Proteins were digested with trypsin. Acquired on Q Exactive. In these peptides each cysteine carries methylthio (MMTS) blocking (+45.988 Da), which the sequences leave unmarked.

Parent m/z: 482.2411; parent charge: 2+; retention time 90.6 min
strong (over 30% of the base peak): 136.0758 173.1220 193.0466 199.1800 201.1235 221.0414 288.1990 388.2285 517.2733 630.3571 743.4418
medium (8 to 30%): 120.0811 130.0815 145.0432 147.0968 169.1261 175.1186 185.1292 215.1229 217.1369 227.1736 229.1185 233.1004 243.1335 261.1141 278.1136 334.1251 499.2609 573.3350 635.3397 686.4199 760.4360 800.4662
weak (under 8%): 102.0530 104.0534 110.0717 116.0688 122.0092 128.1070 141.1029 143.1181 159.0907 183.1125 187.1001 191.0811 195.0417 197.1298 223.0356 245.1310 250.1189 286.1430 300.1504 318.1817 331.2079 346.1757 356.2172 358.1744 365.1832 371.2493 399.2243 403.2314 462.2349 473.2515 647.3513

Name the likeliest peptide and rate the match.
CALLEGVGR
ID confidence: confident
Alternatives: none close

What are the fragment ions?
175.1186 is y1 +R, 331.2079 is y3 +VG, 388.2285 is y4 +G, 517.2733 is y5 +E, 630.3571 is y6 +L, 743.4418 is y7 +L, 221.0414 is b2 +CA, 334.1251 is b3 +L, 499.2609 is y5-H2O, 122.0092 is a1, 193.0466 is a2, 185.1292 is internal AL, 199.1800 is internal LL-CO, 227.1736 is internal LL, 243.1335 is internal LE, 356.2172 is internal LLE, 399.2243 is internal LEGV
Likely co-fragmented peptide: YNLGLDLR [z=2] - 278.1136 is b2, 403.2314 is y3, 573.3350 is y5, 686.4199 is y6, 800.4662 is y7